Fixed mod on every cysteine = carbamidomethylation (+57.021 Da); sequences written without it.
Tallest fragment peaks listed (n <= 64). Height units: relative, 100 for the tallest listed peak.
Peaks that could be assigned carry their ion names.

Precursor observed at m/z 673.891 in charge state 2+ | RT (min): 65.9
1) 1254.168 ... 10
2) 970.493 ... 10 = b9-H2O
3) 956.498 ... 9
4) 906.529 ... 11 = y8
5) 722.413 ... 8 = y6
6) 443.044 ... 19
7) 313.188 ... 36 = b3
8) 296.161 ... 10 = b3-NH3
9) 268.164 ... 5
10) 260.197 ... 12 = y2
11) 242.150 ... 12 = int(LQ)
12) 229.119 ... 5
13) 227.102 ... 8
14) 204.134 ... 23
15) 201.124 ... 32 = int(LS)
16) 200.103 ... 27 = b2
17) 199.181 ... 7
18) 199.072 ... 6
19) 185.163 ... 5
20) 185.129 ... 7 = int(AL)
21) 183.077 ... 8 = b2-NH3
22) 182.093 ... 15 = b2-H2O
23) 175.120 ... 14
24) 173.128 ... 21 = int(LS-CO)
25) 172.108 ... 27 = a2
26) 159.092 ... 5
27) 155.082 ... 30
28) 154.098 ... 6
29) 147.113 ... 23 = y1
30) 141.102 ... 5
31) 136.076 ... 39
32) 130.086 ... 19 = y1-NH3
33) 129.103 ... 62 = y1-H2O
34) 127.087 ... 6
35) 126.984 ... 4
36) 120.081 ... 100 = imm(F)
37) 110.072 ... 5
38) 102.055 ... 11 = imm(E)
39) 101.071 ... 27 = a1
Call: QALQALSEFVLK
Estimated confidence: 99%
Formula: C62H103N15O18; Matched intensity: 69%; Cleavages seen: 6 of 11; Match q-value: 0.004; Neutral mass: 1345.767 Da; Order taken from the database: Q1-A2, A5-L6, S7-V10

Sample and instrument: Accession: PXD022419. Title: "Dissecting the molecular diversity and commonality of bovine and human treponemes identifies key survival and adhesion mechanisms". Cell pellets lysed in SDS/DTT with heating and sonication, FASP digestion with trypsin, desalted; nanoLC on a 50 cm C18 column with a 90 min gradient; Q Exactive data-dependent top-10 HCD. Sample details: material: cell pellet. Enzymatic digestion was performed using trypsin. The instrument used was Q Exactive.